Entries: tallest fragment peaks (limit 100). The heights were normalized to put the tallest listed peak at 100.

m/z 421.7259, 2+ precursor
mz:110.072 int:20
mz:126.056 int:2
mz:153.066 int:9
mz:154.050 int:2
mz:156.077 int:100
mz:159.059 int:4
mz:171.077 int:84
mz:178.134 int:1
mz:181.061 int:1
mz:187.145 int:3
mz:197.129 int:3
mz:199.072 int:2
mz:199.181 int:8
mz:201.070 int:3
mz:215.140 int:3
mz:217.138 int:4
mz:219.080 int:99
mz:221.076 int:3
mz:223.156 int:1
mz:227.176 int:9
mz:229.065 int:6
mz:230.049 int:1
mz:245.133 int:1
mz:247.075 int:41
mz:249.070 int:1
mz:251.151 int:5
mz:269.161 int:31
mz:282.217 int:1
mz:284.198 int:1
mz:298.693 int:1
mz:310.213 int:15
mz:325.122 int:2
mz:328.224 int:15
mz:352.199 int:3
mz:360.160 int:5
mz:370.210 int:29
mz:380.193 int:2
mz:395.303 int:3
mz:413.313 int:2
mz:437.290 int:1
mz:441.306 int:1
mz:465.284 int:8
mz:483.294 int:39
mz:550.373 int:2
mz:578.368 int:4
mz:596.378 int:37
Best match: DMLLTLH, 99%
Modified residues: none
Molecular formula: C37H63N9O11S
Share of listed intensity explained: 79%
From protein: Protein kinase C and casein kinase substrate in neurons protein 3 (PACSIN3, Q9UKS6)
Species: Homo sapiens
Measured neutral mass: 841.437 Da
Order taken from the database: D1-M2
Annotated peaks: 110.072 is imm(H) | 156.077 is y1 | 187.145 is int. LT-CO | 197.129 is int. LT-H2O | 199.181 is int. LL-CO | 215.140 is int. LT | 217.138 is int. ML-CO | 219.080 is a2 | 227.176 is int. LL | 229.065 is b2-H2O | 245.133 is int. ML | 247.075 is b2 | 251.151 is y2-H2O | 269.161 is y2 | 298.693 is y5(2+) | 310.213 is int. LLT-H2O | 328.224 is int. LLT | 352.199 is y3-H2O | 360.160 is b3 | 370.210 is y3 | 441.306 is int. LLTL | 465.284 is y4-H2O | 483.294 is y4 | 578.368 is y5-H2O | 596.378 is y5

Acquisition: Taxon: Homo sapiens. The peptide ions were fragmented by HCD.